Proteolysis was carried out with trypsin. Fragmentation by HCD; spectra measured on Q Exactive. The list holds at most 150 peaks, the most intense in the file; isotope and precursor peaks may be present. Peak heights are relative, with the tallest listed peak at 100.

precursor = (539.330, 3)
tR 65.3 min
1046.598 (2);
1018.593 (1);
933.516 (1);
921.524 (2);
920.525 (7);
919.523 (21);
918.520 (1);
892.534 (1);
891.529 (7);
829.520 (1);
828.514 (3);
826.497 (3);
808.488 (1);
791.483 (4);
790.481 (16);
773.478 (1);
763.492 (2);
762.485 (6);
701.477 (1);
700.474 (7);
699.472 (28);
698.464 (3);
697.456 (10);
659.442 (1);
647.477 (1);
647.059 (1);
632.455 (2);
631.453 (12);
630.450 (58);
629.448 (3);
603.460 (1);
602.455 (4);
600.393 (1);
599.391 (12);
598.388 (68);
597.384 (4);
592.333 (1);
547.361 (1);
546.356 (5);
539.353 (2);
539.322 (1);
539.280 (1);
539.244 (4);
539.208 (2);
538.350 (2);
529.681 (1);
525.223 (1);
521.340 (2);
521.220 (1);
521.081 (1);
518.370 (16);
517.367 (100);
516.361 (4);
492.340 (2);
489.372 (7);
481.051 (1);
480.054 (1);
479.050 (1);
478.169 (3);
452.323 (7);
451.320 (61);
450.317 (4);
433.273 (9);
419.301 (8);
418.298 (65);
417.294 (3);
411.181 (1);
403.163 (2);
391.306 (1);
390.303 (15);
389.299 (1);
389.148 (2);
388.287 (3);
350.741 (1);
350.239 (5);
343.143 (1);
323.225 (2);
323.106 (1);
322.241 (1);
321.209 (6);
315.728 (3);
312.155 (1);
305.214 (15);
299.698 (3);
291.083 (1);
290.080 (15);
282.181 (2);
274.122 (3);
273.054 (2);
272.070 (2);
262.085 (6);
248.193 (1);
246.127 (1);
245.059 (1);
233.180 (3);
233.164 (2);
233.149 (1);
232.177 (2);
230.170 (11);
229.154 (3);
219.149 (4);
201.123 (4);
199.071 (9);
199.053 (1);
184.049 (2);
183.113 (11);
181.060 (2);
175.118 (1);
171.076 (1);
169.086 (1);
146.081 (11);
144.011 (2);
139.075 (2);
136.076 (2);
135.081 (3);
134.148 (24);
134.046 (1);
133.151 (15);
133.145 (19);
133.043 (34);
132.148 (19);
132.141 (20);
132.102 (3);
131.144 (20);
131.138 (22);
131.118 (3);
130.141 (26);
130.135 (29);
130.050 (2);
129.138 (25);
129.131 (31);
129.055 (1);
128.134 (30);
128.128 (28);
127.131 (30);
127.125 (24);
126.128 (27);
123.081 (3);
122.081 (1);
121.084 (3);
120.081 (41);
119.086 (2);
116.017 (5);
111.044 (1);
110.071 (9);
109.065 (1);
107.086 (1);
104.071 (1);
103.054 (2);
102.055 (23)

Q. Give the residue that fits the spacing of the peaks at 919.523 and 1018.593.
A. Measured gap 99.070 versus residue mass 99.068: a match to valine (V).

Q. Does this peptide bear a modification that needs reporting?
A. Yes. On the peptide: a TMTpro tag on the N-terminus, carbamidomethylation on C4 and a TMTpro tag on K8.

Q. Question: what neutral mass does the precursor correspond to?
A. M = (m/z − 1.00728) × 3 = 1614.968 Da.

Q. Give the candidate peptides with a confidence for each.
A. {"[TMTpro]-LVLC[Carbamidomethyl]EVFK[TMTpro]": "confident, 99%"}

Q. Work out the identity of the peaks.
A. imm E = 102.055, imm F = 120.081, imm F 13C = 121.084, tag reporter = 126.128, tag reporter = 127.125, tag reporter = 127.131, tag reporter = 128.128, tag reporter = 128.134, tag reporter = 129.131, tag reporter = 129.138, tag reporter = 130.135, tag reporter = 130.141, tag reporter = 131.138, tag reporter = 131.144, tag reporter = 132.141, tag reporter = 132.148, imm C(cam) = 133.043, tag reporter = 133.145, tag reporter = 133.151, imm C(cam) 13C = 134.046, tag reporter = 134.148, int LC[Carbamidomethyl]-CO = 246.127, int C[Carbamidomethyl]E-CO = 262.085, int C[Carbamidomethyl]E-H2O = 272.070, int LC[Carbamidomethyl] = 274.122, int C[Carbamidomethyl]E = 290.080, int C[Carbamidomethyl]E 13C = 291.083, y2++ = 299.698, cleaved tag = 305.214, int C[Carbamidomethyl]EV = 389.148, a1 = 390.303, a1 13C = 391.306, int LC[Carbamidomethyl]E = 403.163, b1 = 418.298, b1 13C = 419.301, y1 = 451.320, y1 13C = 452.323, a2 = 489.372, b2 = 517.367, b2 13C = 518.370, y2 = 598.388, y2 13C = 599.391, y2 13C2 = 600.393, a3 = 602.455, a3 13C = 603.460, b3 = 630.450, b3 13C = 631.453, b3 13C2 = 632.455, y3 = 697.456, y3 13C = 698.464, a4 = 762.485, a4 13C = 763.492, b4 = 790.481, b4 13C = 791.483, y4-H2O = 808.488, y4 = 826.497, a5 = 891.529, a5 13C = 892.534, b5 = 919.523, b5 13C = 920.525, b5 13C2 = 921.524, b6 = 1018.593

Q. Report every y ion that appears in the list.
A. y1, y2, y3 and y4.